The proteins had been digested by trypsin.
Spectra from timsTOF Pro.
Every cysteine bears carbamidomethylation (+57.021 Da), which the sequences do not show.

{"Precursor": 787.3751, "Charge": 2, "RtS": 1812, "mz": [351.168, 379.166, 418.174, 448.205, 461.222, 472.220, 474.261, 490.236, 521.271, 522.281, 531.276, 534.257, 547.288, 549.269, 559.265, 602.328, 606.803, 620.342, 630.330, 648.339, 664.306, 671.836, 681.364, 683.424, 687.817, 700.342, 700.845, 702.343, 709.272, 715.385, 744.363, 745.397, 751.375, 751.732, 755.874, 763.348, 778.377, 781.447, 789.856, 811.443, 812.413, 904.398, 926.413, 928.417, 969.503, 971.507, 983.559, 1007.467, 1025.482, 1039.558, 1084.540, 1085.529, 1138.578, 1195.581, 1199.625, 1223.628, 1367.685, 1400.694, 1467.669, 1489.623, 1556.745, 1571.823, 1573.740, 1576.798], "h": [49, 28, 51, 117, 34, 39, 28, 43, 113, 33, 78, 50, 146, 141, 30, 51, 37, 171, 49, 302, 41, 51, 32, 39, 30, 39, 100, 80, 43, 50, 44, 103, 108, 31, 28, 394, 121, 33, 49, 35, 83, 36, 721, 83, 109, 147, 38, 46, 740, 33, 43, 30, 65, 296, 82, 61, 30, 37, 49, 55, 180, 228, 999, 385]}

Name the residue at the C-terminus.
Lysine (K).

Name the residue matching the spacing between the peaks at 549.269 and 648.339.
A residue mass of 99.068, that of valine (V), matches the observed gap of 99.070.

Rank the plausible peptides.
SSGFGLVYDTVN(+0.98)DAK - very likely, 90%

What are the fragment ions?
a4 351.17, b4 379.17, b5-H2O 418.17, y4 448.21, a6 521.27, b6 549.27, a7 620.34, b7-H2O 630.33, b7 648.34, y12++ 671.84, y13++ 700.34, y7 763.35, parent-H2O++ 778.38, b9 926.41, y9-H2O 1007.47, y9 1025.48, y10 1138.58, y11 1195.58, parent 1573.74

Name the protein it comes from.
40S ribosomal protein S24 (AM587_10014458, W2L9S2), residues 72 to 86; it is shared, with other genes numbering 1.